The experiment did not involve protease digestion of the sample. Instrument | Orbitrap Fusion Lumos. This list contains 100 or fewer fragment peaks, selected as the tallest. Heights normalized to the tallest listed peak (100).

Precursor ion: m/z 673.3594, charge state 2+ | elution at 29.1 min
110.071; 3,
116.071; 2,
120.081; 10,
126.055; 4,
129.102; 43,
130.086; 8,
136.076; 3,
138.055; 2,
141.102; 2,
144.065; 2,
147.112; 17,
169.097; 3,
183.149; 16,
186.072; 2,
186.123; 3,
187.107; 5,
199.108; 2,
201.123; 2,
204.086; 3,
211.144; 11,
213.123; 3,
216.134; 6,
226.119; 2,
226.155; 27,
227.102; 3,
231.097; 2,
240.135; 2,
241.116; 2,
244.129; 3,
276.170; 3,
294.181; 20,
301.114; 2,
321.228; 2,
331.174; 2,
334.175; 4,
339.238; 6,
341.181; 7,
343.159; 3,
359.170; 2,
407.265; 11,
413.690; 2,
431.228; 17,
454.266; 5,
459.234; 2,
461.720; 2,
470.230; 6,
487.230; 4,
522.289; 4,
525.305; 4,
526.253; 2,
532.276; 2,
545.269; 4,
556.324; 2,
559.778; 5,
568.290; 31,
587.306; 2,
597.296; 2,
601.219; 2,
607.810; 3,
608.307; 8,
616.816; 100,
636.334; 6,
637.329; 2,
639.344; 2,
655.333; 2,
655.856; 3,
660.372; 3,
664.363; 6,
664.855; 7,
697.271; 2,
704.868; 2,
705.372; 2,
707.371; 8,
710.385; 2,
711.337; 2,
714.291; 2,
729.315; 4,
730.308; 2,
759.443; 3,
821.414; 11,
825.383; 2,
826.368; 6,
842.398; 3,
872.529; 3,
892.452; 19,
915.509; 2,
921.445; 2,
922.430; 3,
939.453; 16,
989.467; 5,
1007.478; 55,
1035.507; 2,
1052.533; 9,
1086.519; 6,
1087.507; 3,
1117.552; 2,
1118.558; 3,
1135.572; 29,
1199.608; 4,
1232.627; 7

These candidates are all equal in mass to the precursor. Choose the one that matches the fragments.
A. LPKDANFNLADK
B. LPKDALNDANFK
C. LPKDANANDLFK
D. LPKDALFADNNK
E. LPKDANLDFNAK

Candidate C, LPKDANANDLFK.

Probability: 99%
Marked peaks: immonium F 120.081, y1-H2O 129.102, y1-NH3 130.086, y1 147.112, a2 183.149, b2 211.144, internal-KD-CO 216.134, internal-PK 226.155, internal-KD 244.129, y2-H2O 276.170, y2 294.181, internal-DAN 301.114, b3-H2O 321.228, b3 339.238, internal-PKD 341.181, internal-NDL 343.159, y3 407.265, b4 454.266, b9-NH3++ 461.720, b9++ 470.230, y4 522.289, b5 525.305, y10-NH3++ 559.778, y10++ 568.290, internal-PKDANA 597.296, y11-H2O++ 607.810, y11-NH3++ 608.307, y11++ 616.816, y5 636.334, b6 639.344, y6 707.371, b7 710.385, y7 821.414, y8 892.452, b9-H2O 921.445, b9-NH3 922.430, b9 939.453, y9-H2O 989.467, y9 1007.478, b10-NH3 1035.507, b10 1052.533, y10-H2O 1117.552, y10 1135.572, b11 1199.608, y11 1232.627